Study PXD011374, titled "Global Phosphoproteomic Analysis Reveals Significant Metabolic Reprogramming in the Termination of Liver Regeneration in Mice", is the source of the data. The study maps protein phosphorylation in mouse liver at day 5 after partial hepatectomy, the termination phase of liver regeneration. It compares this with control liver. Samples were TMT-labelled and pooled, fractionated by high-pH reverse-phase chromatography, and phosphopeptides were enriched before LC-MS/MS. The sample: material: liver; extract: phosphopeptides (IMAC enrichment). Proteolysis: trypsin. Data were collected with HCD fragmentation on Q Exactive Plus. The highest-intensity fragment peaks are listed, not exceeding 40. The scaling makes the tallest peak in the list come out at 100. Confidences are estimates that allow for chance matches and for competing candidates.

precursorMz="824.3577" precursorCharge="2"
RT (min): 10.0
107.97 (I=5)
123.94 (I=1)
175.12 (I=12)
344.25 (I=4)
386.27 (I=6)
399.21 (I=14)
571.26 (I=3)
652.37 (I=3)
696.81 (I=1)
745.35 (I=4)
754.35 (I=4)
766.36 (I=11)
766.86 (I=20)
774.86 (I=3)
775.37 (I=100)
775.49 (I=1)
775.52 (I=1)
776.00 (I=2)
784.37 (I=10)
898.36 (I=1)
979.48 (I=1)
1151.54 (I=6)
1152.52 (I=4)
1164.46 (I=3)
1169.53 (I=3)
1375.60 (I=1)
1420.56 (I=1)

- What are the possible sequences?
  * (+229.16)-RHES(+79.97)EEGDSHR (confident, 99%)

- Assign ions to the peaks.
  y(1) (175.12); b(1) (386.27); y(3) (399.21); y(5) (571.26); b(3) (652.37); precursor-H3PO4++ (775.37); y(8)-H3PO4 (898.36); b(6)-H3PO4 (979.48); b(8)-H3PO4 (1151.54); y(10)-H3PO4 (1164.46)

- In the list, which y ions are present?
  y1, y3 and y5.

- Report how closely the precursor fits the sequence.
  The m/z should be 824.3573 in theory, so the error is +0.4 ppm.

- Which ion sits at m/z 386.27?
  m/z 386.27 is labelled b(1), which refers to the first residue (R), charge 1+.

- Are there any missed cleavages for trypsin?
  Yes; the enzyme missed 1, after R1.